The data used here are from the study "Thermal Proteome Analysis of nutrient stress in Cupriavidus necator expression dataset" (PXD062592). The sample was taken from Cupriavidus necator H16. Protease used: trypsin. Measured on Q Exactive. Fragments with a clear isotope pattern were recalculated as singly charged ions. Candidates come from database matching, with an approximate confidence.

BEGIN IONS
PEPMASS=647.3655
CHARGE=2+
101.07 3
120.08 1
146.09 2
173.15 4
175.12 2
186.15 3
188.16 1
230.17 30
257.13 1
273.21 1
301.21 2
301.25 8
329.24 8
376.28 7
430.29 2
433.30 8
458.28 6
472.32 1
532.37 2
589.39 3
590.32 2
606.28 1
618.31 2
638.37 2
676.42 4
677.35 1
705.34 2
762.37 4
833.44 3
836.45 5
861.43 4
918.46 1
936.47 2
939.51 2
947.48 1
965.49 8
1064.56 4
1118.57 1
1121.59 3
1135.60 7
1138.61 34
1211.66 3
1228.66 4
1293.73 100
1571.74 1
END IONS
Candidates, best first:
1) [TMT6plex]-VEC[Carbamidomethyl]SGVGK[TMT6plex] | very strong
PTMs: a TMT 6/10/11-plex tag on the N-terminus, carbamidomethylation on C3 and a TMT 6/10/11-plex tag on K8 | Molecular formula: C49[13C]8H98N12[15N]2O17S | Mass error: +0.0 ppm | Explained intensity: 72%
Peak assignments: 376.28 y1 | 433.30 y2 | 532.37 y3 | 589.39 y4 | 676.42 y5 | 836.45 y6 | 965.49 y7 | 329.24 b1 | 458.28 b2 | 618.31 b3 | 705.34 b4 | 762.37 b5 | 861.43 b6 | 918.46 b7 | 947.48 y7-H2O | 301.25 a1 | 430.29 a2 | 590.32 a3 | 677.35 a4 | 833.44 a6 | 638.37 precursor-H2O^2 | 1293.73 precursor | 230.17 intact tag